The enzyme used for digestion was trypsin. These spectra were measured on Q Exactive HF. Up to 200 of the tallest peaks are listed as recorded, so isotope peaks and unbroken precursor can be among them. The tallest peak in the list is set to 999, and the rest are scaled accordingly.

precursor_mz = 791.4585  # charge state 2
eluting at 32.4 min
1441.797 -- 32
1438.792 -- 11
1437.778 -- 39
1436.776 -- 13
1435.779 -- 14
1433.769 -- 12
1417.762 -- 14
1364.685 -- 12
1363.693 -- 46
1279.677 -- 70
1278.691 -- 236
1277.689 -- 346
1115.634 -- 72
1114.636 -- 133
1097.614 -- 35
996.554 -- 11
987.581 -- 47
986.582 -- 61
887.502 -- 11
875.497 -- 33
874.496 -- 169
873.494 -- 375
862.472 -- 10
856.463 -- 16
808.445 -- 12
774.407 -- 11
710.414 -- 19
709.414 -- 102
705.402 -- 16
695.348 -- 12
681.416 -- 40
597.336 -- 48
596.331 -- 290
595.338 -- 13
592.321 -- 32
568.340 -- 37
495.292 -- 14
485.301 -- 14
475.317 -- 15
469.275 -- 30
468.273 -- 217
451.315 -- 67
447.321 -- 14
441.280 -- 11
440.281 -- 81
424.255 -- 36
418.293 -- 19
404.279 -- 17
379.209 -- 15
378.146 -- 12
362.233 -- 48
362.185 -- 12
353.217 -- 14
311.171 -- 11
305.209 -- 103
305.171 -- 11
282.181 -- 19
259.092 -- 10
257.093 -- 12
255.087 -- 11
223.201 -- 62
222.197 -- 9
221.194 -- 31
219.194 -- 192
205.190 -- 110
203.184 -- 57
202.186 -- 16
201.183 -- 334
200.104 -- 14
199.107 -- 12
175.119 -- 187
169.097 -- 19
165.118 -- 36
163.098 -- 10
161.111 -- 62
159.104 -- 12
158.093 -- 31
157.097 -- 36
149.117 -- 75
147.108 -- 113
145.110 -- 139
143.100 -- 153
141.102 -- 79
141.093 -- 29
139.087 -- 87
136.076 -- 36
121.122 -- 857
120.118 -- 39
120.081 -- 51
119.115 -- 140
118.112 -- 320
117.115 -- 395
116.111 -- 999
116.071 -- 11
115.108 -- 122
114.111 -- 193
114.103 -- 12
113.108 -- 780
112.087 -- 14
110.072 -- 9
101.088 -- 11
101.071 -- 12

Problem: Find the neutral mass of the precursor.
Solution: 1580.902 Da, which is the difference m/z − 1.00728 multiplied by 2.

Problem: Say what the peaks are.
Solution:
y1 +R 175.12
y3 +GF 379.21
y6 +AAA 592.32
y7 +L 705.40
y9 +PA 873.49
y10 +I 986.58
y11 +Q 1114.64
b1 +[iTRAQ8plex]-Y 468.27
b2 +Q 596.33
b3 +I 709.41
y1-NH3 158.09
y3-NH3 362.19
y9-NH3 856.46
y11-NH3 1097.61
a1 440.28
a2 568.34
a3 681.42
int AAG 200.10
int IPA 282.18
int PALA 353.22
int PALAA 424.26
int PALAAA 495.29
Imm-Q 101.07
Imm-R-NH3 112.09
Imm-Y 136.08
tag reporter 113.11
tag reporter 114.10
tag reporter 114.11
tag reporter 115.11
tag reporter 116.11
tag reporter 117.12
tag reporter 118.11
tag reporter 119.12
tag reporter 120.12
tag reporter 121.12
a1 13C 441.28
b1 13C 469.28
b2 13C 597.34
b3 13C 710.41
y9 13C 874.50
y9 13C2 875.50
y10 13C 987.58
y11 13C 1115.63

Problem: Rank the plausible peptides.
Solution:
- [iTRAQ8plex]-YQIPALAAAGFR	near certain

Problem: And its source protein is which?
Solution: Epoxide hydrolase 2, cytoplasmic (A0A3Q1GP77), residues 221 to 232.

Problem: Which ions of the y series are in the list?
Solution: y1, y3, y6, y7, y9, y10 and y11.

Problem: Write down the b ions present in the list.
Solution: b1, b2 and b3.

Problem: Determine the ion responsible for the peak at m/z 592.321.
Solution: The signal at m/z 592.321 is annotated y6: the last 6 residues (AAAGFR), charge 1+.